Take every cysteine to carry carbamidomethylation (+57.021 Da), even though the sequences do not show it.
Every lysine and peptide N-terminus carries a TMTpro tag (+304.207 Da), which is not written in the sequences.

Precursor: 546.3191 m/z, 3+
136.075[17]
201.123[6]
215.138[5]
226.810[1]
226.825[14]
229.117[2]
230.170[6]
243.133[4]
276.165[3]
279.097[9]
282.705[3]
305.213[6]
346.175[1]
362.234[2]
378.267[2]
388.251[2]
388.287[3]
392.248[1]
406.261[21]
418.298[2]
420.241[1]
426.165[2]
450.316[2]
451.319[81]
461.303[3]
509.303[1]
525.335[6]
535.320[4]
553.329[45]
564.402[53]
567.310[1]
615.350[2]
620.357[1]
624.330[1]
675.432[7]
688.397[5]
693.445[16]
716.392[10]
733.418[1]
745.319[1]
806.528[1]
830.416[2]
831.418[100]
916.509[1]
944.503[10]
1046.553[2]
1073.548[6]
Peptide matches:
1) TFYDLELK [99%]
Calculated monoisotopic mass: 1635.9369 Da
Precursor error: -0.9 ppm
Matched intensity: 89%
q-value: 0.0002
From protein: Putative arginase (Bd0356, Q6MQV0)
Protein positions: 235-242
Organism: Bdellovibrio bacteriovorus
Order not shown by the fragments: none
Peak assignments:
imm(Y)	136.075
internal DL-CO	201.123
internal LE-CO	215.138
internal DL	229.117
internal LE	243.133
internal YD	279.097
y2 2+	282.705
cleaved tag	305.213
a1	378.267
b1	406.261
internal FYD	426.165
y1	451.319
a2	525.335
b2-H2O	535.320
b2	553.329
y2	564.402
y3-H2O	675.432
a3	688.397
y3	693.445
b3	716.392
y4	806.528
b4	831.418
a5	916.509
b5	944.503
b6	1073.548

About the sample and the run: organism=Bdellovibrio bacteriovorus HD100. Conditions of this sample: strain: HD100 and K-12 MG1655; material: cell pellet; genotype: wild type; medium: Ca/HEPES buffer. Protein cleavage by trypsin. Instrument used: Orbitrap Fusion Lumos.